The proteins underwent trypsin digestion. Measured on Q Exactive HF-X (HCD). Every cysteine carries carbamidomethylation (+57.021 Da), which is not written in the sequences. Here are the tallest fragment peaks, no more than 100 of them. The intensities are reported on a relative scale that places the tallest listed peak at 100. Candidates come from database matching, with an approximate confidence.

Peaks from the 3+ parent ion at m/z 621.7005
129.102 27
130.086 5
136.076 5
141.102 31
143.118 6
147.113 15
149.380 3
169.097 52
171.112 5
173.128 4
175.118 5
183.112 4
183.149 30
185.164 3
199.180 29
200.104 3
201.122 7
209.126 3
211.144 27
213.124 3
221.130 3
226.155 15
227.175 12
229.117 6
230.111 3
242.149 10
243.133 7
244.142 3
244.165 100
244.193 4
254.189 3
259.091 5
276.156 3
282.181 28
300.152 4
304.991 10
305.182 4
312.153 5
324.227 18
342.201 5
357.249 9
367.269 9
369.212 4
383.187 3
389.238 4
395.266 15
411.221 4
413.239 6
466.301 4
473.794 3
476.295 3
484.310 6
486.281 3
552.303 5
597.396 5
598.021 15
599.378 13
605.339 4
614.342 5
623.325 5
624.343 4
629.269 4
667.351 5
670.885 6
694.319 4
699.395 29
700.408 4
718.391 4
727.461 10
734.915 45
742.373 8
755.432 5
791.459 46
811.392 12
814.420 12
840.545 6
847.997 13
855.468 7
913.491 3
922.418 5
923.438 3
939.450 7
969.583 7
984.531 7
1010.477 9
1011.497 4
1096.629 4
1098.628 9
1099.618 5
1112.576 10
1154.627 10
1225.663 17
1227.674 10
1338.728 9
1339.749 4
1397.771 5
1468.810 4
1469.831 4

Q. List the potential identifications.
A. APLLAGLEEELKLEIPK 99%

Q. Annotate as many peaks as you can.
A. {"y1-H2O": 129.102, "y1-NH3": 130.086, "a2": 141.102, "int. GL-CO": 143.118, "y1": 147.113, "b2": 169.097, "int. GL": 171.112, "int. PL-CO": 183.149, "int. LL-CO": 199.180, "int. PL": 211.144, "y2-H2O": 226.155, "int. LL": 227.175, "int. LAG": 242.149, "int. LE": 243.133, "y2": 244.165, "a3": 254.189, "int. EE": 259.091, "b3": 282.181, "int. GLE": 300.152, "int. PLL": 324.227, "y3": 357.249, "a4": 367.269, "b4": 395.266, "b5": 466.301, "y8-H2O 2+": 476.295, "int. ELKL": 484.310, "y16 3+": 598.021, "y5": 599.378, "y10-H2O 2+": 605.339, "y10 2+": 614.342, "b12-NH3 2+": 624.343, "y11 2+": 670.885, "y12 2+": 699.395, "y6": 727.461, "y13 2+": 734.915, "y14 2+": 791.459, "y7": 840.545, "y15 2+": 847.997, "y8": 969.583, "y9": 1098.628, "y10": 1227.674, "y12": 1397.771, "y13": 1468.810}